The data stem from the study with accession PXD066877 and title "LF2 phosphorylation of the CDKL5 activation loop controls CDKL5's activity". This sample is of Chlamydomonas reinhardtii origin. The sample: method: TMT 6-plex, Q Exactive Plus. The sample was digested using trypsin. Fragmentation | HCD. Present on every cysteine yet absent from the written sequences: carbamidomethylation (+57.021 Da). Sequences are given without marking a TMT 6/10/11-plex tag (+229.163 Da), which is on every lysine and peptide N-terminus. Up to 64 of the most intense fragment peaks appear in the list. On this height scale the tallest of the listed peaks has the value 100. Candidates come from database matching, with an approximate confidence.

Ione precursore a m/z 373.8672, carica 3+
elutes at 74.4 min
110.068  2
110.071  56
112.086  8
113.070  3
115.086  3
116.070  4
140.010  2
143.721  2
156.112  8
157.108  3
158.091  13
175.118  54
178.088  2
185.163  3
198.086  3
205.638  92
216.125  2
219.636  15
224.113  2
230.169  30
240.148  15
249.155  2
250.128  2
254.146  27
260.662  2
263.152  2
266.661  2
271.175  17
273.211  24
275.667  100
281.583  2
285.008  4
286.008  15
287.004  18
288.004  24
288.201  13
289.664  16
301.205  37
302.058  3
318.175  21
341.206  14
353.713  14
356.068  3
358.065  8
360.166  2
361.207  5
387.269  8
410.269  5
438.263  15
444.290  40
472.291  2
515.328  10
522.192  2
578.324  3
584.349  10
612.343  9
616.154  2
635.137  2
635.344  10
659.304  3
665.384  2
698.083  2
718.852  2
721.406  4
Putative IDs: {"AHS(+79.97)AGVLR": "99%"}
Modified residues: phosphorylation on S3
Formula: C42[13C]4H80N14[15N]O15P
Precursor error: -0.2 ppm
Backbone bonds with an ion: 7 of 7
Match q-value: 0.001
From protein: Kinesin-like protein (CHLRE_10g447500v5, A0A2K3DAZ6)
Position in protein: 735-742
Measured neutral mass: 1118.580 Da
Order not fixed by the main ion series: none
Peaks accounted for: y1 175.12 | y2 288.20 | y3 387.27 | y4 444.29 | y5 515.33 | b1 301.21 | b2 438.26 | b2++ 219.64 | y1-H2O 157.11 | y1-NH3 158.09 | y2-NH3 271.18 | y6-H3PO4 584.35 | y7-H3PO4 721.41 | y7-H3PO4++ 361.21 | b3-H3PO4++ 254.15 | b4-H3PO4 578.32 | b4-H3PO4++ 289.66 | b5-H3PO4 635.34 | b5-H3PO4++ 318.18 | a1 273.21 | a2 410.27 | precursor-H3PO4+++ 341.21 | imm. H 110.07 | imm. R-NH3 112.09 | tag ion 230.17